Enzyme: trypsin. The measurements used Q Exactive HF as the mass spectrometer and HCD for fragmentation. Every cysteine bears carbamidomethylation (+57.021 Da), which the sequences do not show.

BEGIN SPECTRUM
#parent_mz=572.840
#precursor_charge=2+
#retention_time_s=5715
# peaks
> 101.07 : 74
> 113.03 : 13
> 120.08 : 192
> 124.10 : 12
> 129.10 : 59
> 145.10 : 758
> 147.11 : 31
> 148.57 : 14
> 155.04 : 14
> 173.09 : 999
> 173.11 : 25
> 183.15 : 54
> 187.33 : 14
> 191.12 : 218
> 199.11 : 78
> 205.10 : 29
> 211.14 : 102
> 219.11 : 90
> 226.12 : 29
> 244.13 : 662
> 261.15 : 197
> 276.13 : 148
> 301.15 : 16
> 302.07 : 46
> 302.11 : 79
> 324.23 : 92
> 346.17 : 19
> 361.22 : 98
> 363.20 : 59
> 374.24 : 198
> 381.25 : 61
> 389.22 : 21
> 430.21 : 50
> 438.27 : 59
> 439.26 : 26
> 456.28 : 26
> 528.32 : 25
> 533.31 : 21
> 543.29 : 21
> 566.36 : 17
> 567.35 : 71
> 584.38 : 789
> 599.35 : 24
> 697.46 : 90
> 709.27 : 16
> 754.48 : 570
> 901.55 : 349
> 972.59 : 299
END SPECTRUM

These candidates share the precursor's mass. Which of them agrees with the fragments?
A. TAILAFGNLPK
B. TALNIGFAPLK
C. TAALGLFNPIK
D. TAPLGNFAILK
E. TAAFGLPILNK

Choose E, TAAFGLPILNK. Looking at matched b and y ions, we get 4 for A, 3 for B, 5 for C, 4 for D and 10 for E.

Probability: 99%
Fragment ions:
F immonium: 120.08
y1-H2O: 129.10
a2: 145.10
y1: 147.11
b2: 173.09
internal-LP-CO: 183.15
internal-AF-CO: 191.12
internal-FG: 205.10
internal-LP: 211.14
internal-AF: 219.11
b3-H2O: 226.12
b3: 244.13
y2: 261.15
internal-AFG: 276.13
internal-LPI: 324.23
y3: 374.24
internal-GLPI: 381.25
internal-AFGL: 389.22
b5-H2O: 430.21
internal-PILN: 438.27
b6-H2O: 543.29
y5-NH3: 567.35
y5: 584.38
y6: 697.46
y7: 754.48
y8: 901.55
y9: 972.59